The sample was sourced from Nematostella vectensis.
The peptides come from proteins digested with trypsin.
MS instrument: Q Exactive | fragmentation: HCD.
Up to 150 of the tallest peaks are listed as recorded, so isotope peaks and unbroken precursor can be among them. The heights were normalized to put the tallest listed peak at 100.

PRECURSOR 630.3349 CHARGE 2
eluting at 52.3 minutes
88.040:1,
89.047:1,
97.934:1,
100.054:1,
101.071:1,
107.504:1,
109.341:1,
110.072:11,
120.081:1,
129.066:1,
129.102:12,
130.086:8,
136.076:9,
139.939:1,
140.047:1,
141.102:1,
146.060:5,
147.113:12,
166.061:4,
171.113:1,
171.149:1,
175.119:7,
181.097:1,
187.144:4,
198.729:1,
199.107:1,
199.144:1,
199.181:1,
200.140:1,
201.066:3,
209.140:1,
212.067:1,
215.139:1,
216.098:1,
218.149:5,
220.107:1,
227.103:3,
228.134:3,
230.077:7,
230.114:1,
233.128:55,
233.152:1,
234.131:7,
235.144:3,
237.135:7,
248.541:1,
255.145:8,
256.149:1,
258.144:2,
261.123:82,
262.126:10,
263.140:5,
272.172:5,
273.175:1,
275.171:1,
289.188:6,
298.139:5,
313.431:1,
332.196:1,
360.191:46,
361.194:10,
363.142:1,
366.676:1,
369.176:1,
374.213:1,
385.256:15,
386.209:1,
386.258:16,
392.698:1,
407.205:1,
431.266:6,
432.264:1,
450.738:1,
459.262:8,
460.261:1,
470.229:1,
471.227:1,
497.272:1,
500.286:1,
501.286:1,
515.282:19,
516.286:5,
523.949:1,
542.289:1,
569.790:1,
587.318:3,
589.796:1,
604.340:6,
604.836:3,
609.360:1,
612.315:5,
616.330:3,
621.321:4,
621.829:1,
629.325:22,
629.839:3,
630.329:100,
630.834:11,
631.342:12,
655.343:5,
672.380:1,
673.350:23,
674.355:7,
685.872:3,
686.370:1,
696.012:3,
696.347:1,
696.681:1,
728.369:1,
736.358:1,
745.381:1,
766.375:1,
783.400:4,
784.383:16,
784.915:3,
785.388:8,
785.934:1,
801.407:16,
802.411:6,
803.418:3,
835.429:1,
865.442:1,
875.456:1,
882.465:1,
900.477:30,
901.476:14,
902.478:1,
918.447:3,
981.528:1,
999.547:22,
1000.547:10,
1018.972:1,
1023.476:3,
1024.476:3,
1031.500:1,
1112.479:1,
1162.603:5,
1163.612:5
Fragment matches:
147.11 → y1
218.15 → y2
289.19 → y3
515.28 → y5
616.33 → y6
673.35 → y7
801.41 → y8
900.48 → y9
450.74 → y9++
999.55 → y10
1162.60 → y11
261.12 → b2
360.19 → b3
459.26 → b4
587.32 → b5
745.38 → b7
129.10 → y1-H2O
130.09 → y1-NH3
200.14 → y2-H2O
497.27 → y5-H2O
655.34 → y7-H2O
783.40 → y8-H2O
784.38 → y8-NH3
392.70 → y8-NH3++
882.47 → y9-H2O
981.53 → y10-H2O
233.13 → a2
332.20 → a3
431.27 → a4
171.11 → TP-CO internal
171.15 → VV-CO internal
181.10 → TP-H2O internal
199.11 → TP internal
199.14 → VV internal
227.10 → PE internal
228.13 → VQ internal
235.14 → YV-CO internal
263.14 → YV internal
298.14 → PEA internal
369.18 → PEAA internal
101.07 → Q immonium
136.08 → Y immonium
234.13 → a2 isotope
262.13 → b2 isotope
361.19 → b3 isotope
460.26 → b4 isotope
516.29 → y5 isotope
674.36 → y7 isotope
785.39 → y8-NH3 isotope
802.41 → y8 isotope
803.42 → y8 2nd isotope
901.48 → y9 isotope
902.48 → y9 2nd isotope
1000.55 → y10 isotope
1163.61 → y11 isotope
ID: PYVVQGTPEAAK
Probability correct: 99%
Modified residues: none
Theoretical neutral mass: 1258.6558 Da
Error: -0.4 ppm
Share of listed intensity explained: 61%
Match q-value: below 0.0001
Observed mass: 1258.655 Da
Residues the ladder does not order: P8-E9